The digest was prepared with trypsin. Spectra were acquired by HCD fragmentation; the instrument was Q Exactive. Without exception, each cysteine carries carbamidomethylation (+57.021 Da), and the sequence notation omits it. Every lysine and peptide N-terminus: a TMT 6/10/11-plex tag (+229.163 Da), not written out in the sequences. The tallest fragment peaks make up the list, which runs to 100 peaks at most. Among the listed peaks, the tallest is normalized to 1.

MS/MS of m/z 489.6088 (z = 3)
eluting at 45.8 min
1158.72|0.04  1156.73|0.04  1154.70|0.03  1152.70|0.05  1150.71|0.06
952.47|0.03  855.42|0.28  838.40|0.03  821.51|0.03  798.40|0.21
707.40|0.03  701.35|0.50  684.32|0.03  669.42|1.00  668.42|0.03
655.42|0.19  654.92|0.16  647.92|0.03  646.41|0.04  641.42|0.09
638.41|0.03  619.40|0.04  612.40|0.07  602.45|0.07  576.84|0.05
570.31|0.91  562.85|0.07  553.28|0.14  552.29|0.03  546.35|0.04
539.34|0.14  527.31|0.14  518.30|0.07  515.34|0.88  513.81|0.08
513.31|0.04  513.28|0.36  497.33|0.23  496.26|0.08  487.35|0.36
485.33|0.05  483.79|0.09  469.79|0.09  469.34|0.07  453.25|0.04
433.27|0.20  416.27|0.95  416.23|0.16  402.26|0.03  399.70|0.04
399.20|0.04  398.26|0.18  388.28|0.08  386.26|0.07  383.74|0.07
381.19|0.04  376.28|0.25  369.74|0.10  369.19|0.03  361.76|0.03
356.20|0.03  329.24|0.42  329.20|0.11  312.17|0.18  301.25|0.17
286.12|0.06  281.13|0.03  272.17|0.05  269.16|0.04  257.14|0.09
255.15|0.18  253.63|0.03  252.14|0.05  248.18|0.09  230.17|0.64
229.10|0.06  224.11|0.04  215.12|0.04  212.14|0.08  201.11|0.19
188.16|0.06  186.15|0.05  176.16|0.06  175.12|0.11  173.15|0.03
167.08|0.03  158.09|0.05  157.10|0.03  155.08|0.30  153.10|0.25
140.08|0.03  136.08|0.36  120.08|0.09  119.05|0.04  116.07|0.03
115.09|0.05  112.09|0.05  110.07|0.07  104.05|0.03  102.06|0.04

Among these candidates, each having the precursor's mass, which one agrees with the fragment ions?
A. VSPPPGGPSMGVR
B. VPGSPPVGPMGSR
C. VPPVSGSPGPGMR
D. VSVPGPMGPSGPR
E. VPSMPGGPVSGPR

Candidate D. b and y ions that find a matching peak: 3 for A, 2 for B, 3 for C, 17 for D and 5 for E.

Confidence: almost certain
Ion assignments:
104.05 imm(M)
112.09 imm(R-NH3)
155.08 internal-PG
158.09 y1-NH3
175.12 y1
201.11 internal-PM-CO
229.10 internal-PM
230.17 whole tag
252.14 internal-PGP
255.15 y2-NH3
257.14 y5^2
272.17 y2
286.12 internal-GPM
301.25 a1
312.17 y3-NH3
329.20 y3
329.24 b1
388.28 a2
398.26 b2-H2O
399.20 y4-NH3
399.70 y8^2
416.23 y4
416.27 b2
487.35 a3
496.26 y5-NH3
497.33 b3-H2O
513.28 y5
515.34 b3
552.29 y6-H2O
553.28 y6-NH3
570.31 y6
612.40 b4
641.42 a5
669.42 b5
684.32 y7-NH3
701.35 y7
798.40 y8
838.40 y9-NH3
855.42 y9
952.47 y10